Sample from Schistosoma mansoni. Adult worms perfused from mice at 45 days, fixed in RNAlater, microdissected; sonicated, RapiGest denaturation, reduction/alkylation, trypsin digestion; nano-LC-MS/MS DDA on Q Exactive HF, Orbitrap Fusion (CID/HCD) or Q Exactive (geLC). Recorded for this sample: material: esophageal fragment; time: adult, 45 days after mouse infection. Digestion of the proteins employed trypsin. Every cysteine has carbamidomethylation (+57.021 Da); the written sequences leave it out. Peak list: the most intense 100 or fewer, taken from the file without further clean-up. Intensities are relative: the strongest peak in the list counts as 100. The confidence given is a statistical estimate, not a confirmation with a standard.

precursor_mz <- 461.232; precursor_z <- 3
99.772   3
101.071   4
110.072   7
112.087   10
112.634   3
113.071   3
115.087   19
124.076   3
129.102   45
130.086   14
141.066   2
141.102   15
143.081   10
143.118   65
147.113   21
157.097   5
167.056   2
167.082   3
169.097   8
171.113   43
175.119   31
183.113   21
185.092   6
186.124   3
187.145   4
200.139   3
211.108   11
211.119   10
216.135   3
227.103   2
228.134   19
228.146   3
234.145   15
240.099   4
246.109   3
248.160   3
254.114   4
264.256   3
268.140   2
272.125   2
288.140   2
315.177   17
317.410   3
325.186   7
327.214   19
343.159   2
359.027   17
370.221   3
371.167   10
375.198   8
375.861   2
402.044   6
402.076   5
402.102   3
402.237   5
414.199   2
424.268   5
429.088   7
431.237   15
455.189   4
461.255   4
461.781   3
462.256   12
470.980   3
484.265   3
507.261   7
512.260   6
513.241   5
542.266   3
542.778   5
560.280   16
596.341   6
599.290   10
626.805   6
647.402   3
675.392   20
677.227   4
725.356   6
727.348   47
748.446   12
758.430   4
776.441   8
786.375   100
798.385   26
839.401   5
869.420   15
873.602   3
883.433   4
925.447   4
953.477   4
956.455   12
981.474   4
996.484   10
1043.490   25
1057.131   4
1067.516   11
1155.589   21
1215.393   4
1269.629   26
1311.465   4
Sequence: AVAPSSAAGASHAER, 99%
Mods: none
Bond coverage: 10 of 14
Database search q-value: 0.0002
Measured neutral mass: 1380.674 Da
Fragment annotation:
  143.12 a2
  727.35 y7
  171.11 b2
  175.12 y1
  798.39 y8
  1043.49 y11
  869.42 y9
  956.46 y10
  599.29 y5
  112.09 Imm-R-17
  375.20 y3
  110.07 Imm-H
  512.26 y4
  513.24 y11-18(2+)
  254.11 int PSS-18
  246.11 int SSA
  414.20 int PSSAA
  272.13 int PSS
  343.16 int APSS
Apparently also in the isolation window: GIRPPPGTK [z=2] - y1 147.11, y2 248.16, b3 327.21, y4 402.24, b4 424.27, y6 596.34, b7 675.39, b8 776.44